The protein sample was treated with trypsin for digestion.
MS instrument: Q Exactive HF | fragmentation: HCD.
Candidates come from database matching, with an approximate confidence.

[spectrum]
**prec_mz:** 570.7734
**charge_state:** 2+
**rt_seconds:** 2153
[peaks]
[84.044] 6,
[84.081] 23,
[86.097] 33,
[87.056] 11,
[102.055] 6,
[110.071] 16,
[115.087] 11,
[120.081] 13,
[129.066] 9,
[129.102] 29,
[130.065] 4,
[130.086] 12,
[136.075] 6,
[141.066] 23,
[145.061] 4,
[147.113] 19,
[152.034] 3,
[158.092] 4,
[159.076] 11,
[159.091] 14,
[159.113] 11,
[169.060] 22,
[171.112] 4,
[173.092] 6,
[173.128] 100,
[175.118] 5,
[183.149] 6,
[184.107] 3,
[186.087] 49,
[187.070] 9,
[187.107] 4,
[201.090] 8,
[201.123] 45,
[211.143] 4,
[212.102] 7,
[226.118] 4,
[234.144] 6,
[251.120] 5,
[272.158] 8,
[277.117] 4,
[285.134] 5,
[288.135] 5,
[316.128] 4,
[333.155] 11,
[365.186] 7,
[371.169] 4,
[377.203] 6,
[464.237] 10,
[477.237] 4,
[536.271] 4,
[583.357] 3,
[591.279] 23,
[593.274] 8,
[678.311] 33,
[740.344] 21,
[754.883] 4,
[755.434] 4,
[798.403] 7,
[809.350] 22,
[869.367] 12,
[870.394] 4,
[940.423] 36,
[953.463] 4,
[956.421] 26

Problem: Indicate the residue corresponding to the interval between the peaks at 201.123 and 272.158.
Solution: The interval measures 71.035 and matches alanine (A), residue mass 71.037.

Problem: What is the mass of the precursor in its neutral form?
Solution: That works out to 1139.532 Da: (m/z − 1.00728) × 2.

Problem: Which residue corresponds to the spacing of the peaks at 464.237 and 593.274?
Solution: The separation is 129.037, consistent with glutamate (E) at residue mass 129.043.

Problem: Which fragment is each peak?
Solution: 84.044 = E-H2O immonium; 84.081 = K-NH3 immonium; 86.097 = L/I immonium; 102.055 = E immonium; 120.081 = F immonium; 129.102 = y1-H2O; 130.086 = y1-NH3; 147.113 = y1; 173.128 = a2; 201.123 = b2; 272.158 = b3; 288.135 = y5-H2O^2; 377.203 = y3; 464.237 = y4; 593.274 = y5; 740.344 = y6; 940.423 = y8

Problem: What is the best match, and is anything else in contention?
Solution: SLAEFESTEK, probability 99%
Probably mixed in: GQFMSPESMK [z=2] - 186.087 = b2; 333.155 = b3; 365.186 = y3; 591.279 = y5; 678.311 = y6; 809.350 = y7; 956.421 = y8